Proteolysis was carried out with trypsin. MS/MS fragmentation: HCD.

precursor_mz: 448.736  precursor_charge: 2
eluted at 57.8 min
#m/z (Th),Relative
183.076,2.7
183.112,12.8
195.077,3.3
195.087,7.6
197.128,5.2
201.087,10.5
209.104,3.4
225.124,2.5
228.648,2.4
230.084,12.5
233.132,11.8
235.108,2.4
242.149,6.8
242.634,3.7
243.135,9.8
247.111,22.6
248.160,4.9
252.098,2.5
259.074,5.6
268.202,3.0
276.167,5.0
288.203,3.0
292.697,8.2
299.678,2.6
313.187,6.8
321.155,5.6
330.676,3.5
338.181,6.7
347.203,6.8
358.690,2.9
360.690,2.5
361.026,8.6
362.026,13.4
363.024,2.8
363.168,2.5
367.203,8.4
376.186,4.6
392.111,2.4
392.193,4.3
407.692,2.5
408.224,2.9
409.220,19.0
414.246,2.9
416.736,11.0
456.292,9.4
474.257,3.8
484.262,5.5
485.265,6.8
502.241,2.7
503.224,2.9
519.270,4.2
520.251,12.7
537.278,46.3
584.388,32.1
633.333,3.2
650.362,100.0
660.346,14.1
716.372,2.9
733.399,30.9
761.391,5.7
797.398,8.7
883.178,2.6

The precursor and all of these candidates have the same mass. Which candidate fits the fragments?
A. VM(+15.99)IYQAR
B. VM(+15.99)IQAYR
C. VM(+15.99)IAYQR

B, peptide VM(+15.99)IQAYR. b and y ions that find a matching peak: 4 for A, 6 for B and 4 for C.

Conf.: firm
Marked peaks: y5+ (650.362); y4+ (537.278); y6-CH4SO+ (733.399); b2+ (247.111); y3+ (409.220); b2-CH4SO+ (183.112); y4-NH3+ (520.251); precursor-CH4SO++ (416.736); y6+ (797.398); IQA internal (313.187); IQ internal (242.149); y2+ (338.181); y2-NH3+ (321.155); y3-NH3+ (392.193); y4-H2O+ (519.270); y5-NH3+ (633.333); QAY internal (363.168); AY internal (235.108)